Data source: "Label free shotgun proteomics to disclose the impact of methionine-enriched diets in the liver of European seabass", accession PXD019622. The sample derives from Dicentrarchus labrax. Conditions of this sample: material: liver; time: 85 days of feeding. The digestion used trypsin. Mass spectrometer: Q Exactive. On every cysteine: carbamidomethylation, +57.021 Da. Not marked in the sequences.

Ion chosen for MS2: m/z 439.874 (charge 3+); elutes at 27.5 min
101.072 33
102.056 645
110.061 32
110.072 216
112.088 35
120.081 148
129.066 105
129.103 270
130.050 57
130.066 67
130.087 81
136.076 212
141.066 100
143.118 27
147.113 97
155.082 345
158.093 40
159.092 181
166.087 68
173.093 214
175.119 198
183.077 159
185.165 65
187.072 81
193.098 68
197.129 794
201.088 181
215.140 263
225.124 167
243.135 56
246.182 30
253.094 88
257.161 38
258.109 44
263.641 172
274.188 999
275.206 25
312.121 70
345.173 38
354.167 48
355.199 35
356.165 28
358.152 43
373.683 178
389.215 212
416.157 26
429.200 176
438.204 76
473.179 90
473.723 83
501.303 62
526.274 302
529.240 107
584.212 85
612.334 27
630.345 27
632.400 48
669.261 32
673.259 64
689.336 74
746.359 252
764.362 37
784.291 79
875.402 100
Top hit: ELEAEGYHDVR
Assignment confidence: high, 99%
Formula: C56H84N16O21
Intensity explained: 64%
Bond coverage: 9 of 10
Species: Dicentrarchus labrax
Measured neutral mass: 1316.600 Da
Peak annotations: 274.188 y2, 102.056 a1, 526.274 y4, 215.140 a2, 746.359 y6, 110.072 immonium H, 173.093 int. EA-CO, 136.076 immonium Y, 389.215 y3, 175.119 y1, 201.088 int. EA, 373.683 y6^2+, 429.200 y7-H2O^2+, 263.641 y4^2+, 225.124 b2-H2O, 183.077 int. EA-H2O, 529.240 y9-H2O^2+, 875.402 y7, 473.179 int. GYHD, 253.094 int. HD, 473.723 y8^2+, 187.072 int. EG, 438.204 y7^2+, 689.336 y5, 243.135 b2, 354.167 b3-H2O, 258.109 int. AEG, 358.152 int. GYH, 158.093 y1-NH3, 257.161 y2-NH3, 345.173 y5^2+, 112.088 immonium R-NH3, 416.157 int. YHD